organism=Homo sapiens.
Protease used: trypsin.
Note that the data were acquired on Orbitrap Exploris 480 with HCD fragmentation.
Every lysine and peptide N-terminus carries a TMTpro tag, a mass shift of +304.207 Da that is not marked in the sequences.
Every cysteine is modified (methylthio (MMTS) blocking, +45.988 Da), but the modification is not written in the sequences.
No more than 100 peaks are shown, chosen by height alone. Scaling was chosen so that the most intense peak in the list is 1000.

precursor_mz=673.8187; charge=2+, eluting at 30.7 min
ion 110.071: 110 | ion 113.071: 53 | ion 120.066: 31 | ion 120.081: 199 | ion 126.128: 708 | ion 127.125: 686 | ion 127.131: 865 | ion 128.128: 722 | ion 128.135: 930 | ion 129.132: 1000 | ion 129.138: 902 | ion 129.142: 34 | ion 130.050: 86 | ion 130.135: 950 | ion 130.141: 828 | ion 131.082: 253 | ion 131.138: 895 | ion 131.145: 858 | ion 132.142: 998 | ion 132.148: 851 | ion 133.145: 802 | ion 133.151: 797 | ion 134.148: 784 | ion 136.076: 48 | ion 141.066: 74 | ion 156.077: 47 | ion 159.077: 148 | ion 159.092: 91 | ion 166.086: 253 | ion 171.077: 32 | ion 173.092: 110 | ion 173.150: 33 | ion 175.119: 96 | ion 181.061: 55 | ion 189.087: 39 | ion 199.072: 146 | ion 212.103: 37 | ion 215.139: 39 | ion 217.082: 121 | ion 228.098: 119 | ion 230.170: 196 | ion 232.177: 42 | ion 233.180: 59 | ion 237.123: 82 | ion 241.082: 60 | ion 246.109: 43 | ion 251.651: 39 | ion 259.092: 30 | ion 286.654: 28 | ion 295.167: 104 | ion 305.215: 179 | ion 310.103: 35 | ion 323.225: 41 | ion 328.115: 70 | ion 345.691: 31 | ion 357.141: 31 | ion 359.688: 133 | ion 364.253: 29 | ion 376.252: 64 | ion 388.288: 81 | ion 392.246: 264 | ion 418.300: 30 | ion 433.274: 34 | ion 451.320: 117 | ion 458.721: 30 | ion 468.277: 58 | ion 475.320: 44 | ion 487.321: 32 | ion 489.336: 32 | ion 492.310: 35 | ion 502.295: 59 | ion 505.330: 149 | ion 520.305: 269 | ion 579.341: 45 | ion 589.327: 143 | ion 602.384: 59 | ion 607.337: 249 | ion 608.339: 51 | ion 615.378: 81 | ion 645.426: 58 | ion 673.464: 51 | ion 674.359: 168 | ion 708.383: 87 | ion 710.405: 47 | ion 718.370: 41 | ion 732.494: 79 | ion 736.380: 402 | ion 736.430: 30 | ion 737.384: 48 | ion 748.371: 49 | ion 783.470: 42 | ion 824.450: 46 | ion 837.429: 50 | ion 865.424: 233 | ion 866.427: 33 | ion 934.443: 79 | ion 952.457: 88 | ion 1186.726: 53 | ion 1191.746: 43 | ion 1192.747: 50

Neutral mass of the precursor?
By the relation M = (m/z − 1.00728) × 2, M is 1345.623 Da.

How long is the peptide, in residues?
It has 10 residues.

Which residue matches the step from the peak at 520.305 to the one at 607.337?
The observed gap, 87.032, agrees with the residue mass of serine (S), 87.032.

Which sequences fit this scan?
SQSEESASAF
Assignment confidence: high

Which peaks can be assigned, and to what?
m/z 129.13: reporter ion
m/z 132.14: reporter ion
m/z 130.14: reporter ion
m/z 128.14: reporter ion
m/z 129.14: reporter ion
m/z 131.14: reporter ion
m/z 127.13: reporter ion
m/z 131.15: reporter ion
m/z 132.15: reporter ion
m/z 130.14: reporter ion
m/z 133.15: reporter ion
m/z 133.15: reporter ion
m/z 134.15: reporter ion
m/z 128.13: reporter ion
m/z 126.13: reporter ion
m/z 127.13: reporter ion
m/z 736.38: b4
m/z 520.31: b2
m/z 392.25: b1
m/z 166.09: y1
m/z 607.34: b3
m/z 865.42: b5
m/z 120.08: immonium F
m/z 305.22: tag ion
m/z 589.33: b3-H2O
m/z 228.10: int(SAS-H2O)
m/z 952.46: b6
m/z 708.38: a4
m/z 237.12: y2
m/z 934.44: b6-H2O
m/z 502.30: b2-H2O
m/z 608.34: b3 M+1
m/z 837.43: a5
m/z 737.38: b4 M+1
m/z 579.34: a3
m/z 246.11: int(SAS)
m/z 718.37: b4-H2O
m/z 492.31: a2
m/z 129.14: reporter ion
m/z 866.43: b5 M+1
m/z 364.25: a1

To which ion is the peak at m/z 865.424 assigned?
The identity of the m/z 865.424 peak is b5: the first 5 residues (SQSEE), charge 1+.

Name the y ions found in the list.
y1 and y2.